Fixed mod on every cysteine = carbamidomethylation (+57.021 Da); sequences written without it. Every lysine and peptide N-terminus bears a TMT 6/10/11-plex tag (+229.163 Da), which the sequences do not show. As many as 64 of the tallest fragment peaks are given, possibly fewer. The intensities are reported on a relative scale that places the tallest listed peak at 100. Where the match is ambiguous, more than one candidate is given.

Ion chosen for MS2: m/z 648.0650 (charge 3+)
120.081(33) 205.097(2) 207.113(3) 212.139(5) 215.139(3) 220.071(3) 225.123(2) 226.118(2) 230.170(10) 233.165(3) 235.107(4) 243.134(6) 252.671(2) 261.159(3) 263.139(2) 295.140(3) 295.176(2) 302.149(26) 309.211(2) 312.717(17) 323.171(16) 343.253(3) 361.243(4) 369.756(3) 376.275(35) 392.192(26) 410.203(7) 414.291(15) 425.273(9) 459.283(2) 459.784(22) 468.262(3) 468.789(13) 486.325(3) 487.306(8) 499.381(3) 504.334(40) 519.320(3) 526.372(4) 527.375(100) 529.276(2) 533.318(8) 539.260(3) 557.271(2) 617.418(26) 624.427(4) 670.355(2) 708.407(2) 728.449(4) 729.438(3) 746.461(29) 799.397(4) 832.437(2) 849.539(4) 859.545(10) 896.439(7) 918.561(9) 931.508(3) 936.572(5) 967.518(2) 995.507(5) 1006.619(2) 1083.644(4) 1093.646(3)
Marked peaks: 527.375 [b3] | 504.334 [y2] | 376.275 [y1] | 120.081 [imm(F)] | 746.461 [y4] | 617.418 [y3] | 323.171 [internal PPQ] | 414.291 [b2] | 859.545 [y5] | 230.170 [whole tag] | 918.561 [b7-H2O] | 487.306 [y2-NH3] | 410.203 [internal PPQS] | 243.134 [internal IE] | 936.572 [b7] | 849.539 [b6] | 624.427 [b4] | 728.449 [y4-H2O] | 1083.644 [b8] | 235.107 [internal SF] | 233.165 [internal FI-CO] | 499.381 [a3] | 215.139 [internal IE-CO] | 1093.646 [y7] | 486.325 [y2-H2O] | 729.438 [y4-NH3] | 261.159 [internal FI] | 207.113 [internal SF-CO] | 343.253 [b1] | 252.671 [y2²⁺] | 670.355 [internal PPQSFI] | 557.271 [internal PPQSF] | 309.211 [y3²⁺] | 708.407 [y10²⁺] | 1006.619 [y6] | 226.118 [internal PQ] | 225.123 [internal IE-H2O]
Leading candidate: IAIPPQSFIELQK
Certainty: 99%
Modifications: only the fixed ones
Calculated mass: 1941.1705 Da
Precursor mass error: +1.4 ppm
Share of listed intensity explained: 69%
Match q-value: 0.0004
Protein match: C4-type zinc ribbon domain-containing protein (DQK91_07110, A0A6P1ZM74)
Precursor neutral mass: 1941.173 Da

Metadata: The biological material was derived from Oceanidesulfovibrio marinus. Sample conditions: run type: fraction series; strain: CS1; material: cells. The proteins were cleaved with trypsin. The spectra come from Q Exactive Plus, and fragmentation was by HCD.